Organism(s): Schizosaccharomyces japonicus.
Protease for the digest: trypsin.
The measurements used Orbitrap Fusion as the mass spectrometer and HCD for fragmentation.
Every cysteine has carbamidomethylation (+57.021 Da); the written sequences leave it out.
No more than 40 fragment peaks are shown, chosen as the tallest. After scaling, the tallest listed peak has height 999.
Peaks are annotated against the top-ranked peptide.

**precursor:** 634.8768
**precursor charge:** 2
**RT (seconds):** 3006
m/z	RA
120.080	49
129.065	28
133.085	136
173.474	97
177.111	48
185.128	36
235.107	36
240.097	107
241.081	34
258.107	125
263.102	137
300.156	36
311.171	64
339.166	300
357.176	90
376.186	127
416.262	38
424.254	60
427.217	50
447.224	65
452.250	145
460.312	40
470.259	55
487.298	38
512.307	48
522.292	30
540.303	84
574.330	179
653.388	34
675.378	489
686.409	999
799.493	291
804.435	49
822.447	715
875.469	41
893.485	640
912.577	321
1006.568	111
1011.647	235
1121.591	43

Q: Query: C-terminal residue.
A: Lysine, i.e. K.

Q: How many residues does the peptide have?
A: A total of 11 residues.

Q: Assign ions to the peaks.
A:
- y4+, 460.31
- y6+, 686.41
- y7+, 799.49
- y8+, 912.58
- y9+, 1011.65
- b2+, 258.11
- b3+, 357.18
- b4+, 470.26
- b2-H2O+, 240.10
- b2-NH3+, 241.08
- b3-H2O+, 339.17
- b4-H2O+, 452.25
- int(IPES), 427.22
- int(PESLL), 540.30

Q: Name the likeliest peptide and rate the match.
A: EQVLIPESLLK
Conf.: 0.99
Another precursor seems to contribute: FDIAFTSALQR (2+, m/z 634.83): b2+ 263.10, b3+ 376.19, y3+ 416.26, b4+ 447.22, y4+ 487.30, y5+ 574.33, y6+ 675.38, y7+ 822.45, y8+ 893.49, y9+ 1006.57, y10+ 1121.59